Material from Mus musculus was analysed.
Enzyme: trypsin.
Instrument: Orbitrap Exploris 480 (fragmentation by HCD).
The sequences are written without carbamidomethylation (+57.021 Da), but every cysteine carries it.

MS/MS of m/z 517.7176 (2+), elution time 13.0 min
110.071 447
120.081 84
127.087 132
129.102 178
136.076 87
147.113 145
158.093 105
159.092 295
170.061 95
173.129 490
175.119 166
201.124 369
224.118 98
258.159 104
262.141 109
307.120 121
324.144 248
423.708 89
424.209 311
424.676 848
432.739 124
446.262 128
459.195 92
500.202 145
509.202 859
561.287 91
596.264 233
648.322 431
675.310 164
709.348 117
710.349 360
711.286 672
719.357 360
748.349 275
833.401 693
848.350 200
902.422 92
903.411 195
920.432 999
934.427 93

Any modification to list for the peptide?
Modifications to report: none.

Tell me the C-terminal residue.
That is arginine (R).

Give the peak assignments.
| m/z | ion |
|---|---|
| 175.119 | y1+ |
| 596.264 | y4+ |
| 711.286 | y5+ |
| 848.350 | y6+ |
| 424.676 | y6++ |
| 324.144 | b2+ |
| 158.093 | y1-NH3+ |
| 509.202 | parent-NH3++ |
| 110.071 | H immonium |
| 120.081 | F immonium |
| 159.092 | W immonium |

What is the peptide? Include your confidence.
WHDNCFR
How sure: 95%

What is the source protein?
Four and a half LIM domains protein 1 (Fhl1, P97447), residues 61 to 67.

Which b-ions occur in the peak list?
b2.

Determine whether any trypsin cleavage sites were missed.
No missed sites.